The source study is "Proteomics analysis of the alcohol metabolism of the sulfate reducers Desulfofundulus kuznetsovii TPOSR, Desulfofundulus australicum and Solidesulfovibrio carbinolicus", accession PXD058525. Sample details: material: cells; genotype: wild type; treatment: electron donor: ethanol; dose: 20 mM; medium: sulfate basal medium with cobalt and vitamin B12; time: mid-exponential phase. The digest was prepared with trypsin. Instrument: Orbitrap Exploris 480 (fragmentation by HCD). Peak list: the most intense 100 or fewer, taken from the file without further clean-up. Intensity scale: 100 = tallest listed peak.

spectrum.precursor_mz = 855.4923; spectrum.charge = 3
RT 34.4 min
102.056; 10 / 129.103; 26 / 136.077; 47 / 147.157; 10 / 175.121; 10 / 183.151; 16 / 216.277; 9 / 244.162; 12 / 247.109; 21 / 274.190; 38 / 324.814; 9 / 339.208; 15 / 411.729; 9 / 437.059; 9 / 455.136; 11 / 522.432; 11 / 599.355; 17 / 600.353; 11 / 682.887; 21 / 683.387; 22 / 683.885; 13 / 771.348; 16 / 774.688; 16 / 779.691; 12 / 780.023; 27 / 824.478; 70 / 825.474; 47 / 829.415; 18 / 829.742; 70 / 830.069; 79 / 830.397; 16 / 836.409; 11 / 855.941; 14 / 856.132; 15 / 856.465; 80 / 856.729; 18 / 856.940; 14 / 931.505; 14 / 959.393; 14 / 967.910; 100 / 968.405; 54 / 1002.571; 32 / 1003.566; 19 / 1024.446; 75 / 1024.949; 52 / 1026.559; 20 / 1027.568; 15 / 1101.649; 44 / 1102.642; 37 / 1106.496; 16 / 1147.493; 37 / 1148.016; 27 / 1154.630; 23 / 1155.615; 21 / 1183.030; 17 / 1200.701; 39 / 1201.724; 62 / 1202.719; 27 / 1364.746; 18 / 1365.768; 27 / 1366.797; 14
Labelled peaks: y7 824.478, y7 iso1 825.474, b11 1101.649, b12 1200.701, y2 274.190, b10 1002.571, y11 1154.630, y13^2+ iso1 683.387, y13^2+ 682.887, y9 1026.559, b10 iso1 1003.566, y13 1364.746, y5 599.355, QPI internal 339.208, y9 iso1 1027.568, y13^2+ iso2 683.885, y5 iso1 600.353, y1 175.121, imm. E 102.056
Best match: KLAAFLETGAVVPLGATTPQPIDVR
Assignment confidence: very likely, 90%
Error: +6.9 ppm; Explained intensity: 29%; Cleavages seen: 9 of 24; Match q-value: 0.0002; Observed mass: 2563.455 Da; Order taken from the database: K1-A10, P13-L14, G15-A16, P19-Q20, P21-D23